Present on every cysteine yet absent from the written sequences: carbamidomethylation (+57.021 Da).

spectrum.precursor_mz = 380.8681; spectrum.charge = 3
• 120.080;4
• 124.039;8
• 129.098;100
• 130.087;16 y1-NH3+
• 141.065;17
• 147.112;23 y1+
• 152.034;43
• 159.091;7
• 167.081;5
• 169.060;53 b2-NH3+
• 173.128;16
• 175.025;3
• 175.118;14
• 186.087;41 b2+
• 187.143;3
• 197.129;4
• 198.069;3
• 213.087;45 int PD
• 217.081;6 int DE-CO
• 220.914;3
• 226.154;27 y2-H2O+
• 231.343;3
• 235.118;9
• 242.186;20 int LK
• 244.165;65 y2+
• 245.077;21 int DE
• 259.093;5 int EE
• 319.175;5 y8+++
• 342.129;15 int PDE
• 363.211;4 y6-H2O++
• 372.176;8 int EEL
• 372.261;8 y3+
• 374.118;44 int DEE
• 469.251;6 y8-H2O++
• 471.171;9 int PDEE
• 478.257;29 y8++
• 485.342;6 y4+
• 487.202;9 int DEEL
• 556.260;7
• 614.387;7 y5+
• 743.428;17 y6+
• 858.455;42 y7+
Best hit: GQPDEELKPK
Est. probability: 0.99
Alternative assignments: nothing close
Molecular formula: C49H81N13O18 | Intensity explained: 68% | Cleavages seen: 8 of 9 | Taxon: Homo sapiens | Residues whose order the peaks leave open: G1-Q2

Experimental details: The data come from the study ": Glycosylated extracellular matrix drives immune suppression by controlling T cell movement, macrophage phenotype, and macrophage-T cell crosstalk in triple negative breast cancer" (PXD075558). Source species: Homo sapiens. Digestion: trypsin. MS instrument: Q Exactive.